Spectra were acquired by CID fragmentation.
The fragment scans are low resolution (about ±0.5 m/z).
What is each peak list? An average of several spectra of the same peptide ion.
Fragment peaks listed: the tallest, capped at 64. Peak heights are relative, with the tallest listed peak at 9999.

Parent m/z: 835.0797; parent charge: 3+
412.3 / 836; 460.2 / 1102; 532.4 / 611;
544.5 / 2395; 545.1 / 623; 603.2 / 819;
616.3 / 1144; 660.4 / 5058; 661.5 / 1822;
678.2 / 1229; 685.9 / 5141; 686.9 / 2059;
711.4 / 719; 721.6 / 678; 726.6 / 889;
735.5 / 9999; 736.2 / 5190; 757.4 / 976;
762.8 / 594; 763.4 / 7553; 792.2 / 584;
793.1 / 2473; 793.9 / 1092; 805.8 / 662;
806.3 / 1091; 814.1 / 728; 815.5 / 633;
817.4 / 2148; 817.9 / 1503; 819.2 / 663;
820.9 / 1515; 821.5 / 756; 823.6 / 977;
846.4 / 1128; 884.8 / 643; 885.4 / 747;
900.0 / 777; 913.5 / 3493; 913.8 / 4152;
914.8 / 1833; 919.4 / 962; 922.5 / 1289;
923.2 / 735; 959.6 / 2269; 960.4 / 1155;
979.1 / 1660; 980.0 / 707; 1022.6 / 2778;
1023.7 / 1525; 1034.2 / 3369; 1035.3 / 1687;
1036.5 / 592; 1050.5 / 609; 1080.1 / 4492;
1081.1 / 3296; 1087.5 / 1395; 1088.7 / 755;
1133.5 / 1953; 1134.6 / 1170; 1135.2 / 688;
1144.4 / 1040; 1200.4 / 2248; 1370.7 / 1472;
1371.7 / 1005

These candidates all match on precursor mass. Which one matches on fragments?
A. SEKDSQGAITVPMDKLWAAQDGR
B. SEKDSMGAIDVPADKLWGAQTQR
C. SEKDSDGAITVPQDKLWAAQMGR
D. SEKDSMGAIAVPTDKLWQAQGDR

Answer: B

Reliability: firm, 99%
Explained peaks:
532.4 → y(4)
603.2 → y(5)
660.4 → y(6)
846.4 → y(7)
959.6 → y(8)
1087.5 → y(9)
544.5 → y(9)^2+
1370.7 → y(12)
685.9 → y(12)^2+
793.1 → y(14)^2+
885.4 → y(16)^2+
913.8 → y(17)^2+
979.1 → y(18)^2+
1022.6 → y(19)^2+
1080.1 → y(20)^2+
1144.4 → y(21)^2+
763.4 → y(21)^3+
460.2 → b(4)
678.2 → b(6)
806.3 → b(8)
919.4 → b(9)
1133.5 → b(11)
922.5 → b(17)^2+
1050.5 → b(20)^2+
726.6 → y(13)-H2O^2+
1135.2 → y(21)-H2O^2+
735.5 → y(13)^2+ or b(7)
661.5 → y(6) isotope
960.4 → y(8) isotope
1088.7 → y(9) isotope
1134.6 → b(11) isotope
1371.7 → y(12) isotope